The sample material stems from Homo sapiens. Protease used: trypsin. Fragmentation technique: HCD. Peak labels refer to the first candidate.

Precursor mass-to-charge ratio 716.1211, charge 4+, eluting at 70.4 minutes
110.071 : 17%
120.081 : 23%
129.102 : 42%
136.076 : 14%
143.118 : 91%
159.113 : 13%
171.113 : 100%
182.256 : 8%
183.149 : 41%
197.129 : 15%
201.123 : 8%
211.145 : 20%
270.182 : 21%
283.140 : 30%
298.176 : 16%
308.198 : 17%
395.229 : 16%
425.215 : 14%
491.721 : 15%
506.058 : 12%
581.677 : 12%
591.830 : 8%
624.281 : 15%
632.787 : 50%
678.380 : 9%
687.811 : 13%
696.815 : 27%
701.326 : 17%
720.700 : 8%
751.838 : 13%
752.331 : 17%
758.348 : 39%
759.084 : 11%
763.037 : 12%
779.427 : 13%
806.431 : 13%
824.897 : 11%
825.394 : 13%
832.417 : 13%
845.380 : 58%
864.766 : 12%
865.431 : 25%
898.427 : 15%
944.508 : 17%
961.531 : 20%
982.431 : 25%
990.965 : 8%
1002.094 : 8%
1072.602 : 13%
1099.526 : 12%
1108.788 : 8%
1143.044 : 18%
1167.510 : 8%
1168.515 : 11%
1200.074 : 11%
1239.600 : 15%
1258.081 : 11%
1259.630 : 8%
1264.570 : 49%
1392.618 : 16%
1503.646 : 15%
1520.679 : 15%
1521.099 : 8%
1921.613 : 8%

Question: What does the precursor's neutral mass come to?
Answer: (m/z − 1.00728) × 4 = 2860.455 Da.

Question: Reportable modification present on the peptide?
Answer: No, nothing to report.

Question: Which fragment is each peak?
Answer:
mz,ion
425.215,y3 +YSR
701.326,y5 +FE
758.348,y6 +G
845.380,y7 +S
982.431,y8 +H
491.721,y8^2
1167.510,y10 +GQ
1264.570,y11 +P
632.787,y11^2
1392.618,y13 +GA
696.815,y13^2
1520.679,y14 +Q
824.897,y15^2 +K
898.427,y16^2 +F
1099.526,y20^2
1143.044,y21^2 +S
832.417,y23^3 +PI
864.766,y24^3 +P
171.113,b2 +AV
270.182,b3 +V
624.281,y11-17^2
687.811,y13-18^2
1503.646,y14-17
751.838,y14-18^2
752.331,y14-17^2
990.965,y18-17^2
1239.600,y23-17^2
143.118,a2
183.149,internal-PI-28
197.129,internal-VP
201.123,internal-IS
211.145,internal-PI
283.140,internal-PGQ
298.176,internal-PIS
308.198,internal-PPI
395.229,internal-PPIS
110.071,H immonium
120.081,F immonium
136.076,Y immonium
825.394,y15^2 isotope

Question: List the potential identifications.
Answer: AVVPPISLSTTFKQGAPGQHSGFEYSR
How sure: high